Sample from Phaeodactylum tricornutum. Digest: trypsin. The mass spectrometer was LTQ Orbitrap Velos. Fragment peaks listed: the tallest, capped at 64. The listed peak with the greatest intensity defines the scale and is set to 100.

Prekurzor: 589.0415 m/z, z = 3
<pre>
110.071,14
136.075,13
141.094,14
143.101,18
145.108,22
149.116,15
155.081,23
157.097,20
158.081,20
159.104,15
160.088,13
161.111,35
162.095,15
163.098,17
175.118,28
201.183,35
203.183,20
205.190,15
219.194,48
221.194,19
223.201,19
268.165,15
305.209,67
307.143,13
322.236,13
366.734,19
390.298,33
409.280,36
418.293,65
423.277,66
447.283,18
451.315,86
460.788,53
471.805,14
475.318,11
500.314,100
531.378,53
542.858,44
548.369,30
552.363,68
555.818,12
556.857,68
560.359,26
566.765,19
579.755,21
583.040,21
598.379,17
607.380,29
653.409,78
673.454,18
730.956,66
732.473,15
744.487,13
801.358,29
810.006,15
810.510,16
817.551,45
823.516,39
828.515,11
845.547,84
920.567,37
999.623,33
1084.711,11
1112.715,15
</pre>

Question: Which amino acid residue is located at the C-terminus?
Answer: Lysine, K.

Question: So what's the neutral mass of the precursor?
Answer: Taking the proton mass 1.00728 off the m/z and then multiplying by 3 gives 1764.103 Da.

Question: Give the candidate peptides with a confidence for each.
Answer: (itraq8)-RLGTLPGLTTK(itraq8) - 0.99

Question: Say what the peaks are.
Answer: internal PG (155.081) | internal LPG (268.165) | whole tag (305.209) | b(4)++ (366.734) | b(5)++ (423.277) | y(1) (451.315) | y(6)++ (460.788) | b(6)++ (471.805) | b(7)++ (500.314) | y(2) (552.363) | b(8)++ (556.857) | prec-H2O+++ (583.040) | b(9)-H2O++ (598.379) | b(9)++ (607.380) | y(3) (653.409) | a(5) (817.551) | y(5) (823.516) | b(5)-NH3 (828.515) | b(5) (845.547) | y(6) (920.567) | b(7) (999.623) | a(8) (1084.711) | b(8) (1112.715)

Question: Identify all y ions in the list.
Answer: y1, y2, y3, y5 and y6.

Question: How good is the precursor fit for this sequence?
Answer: Theory gives m/z 589.0434; the error is then -3.2 ppm.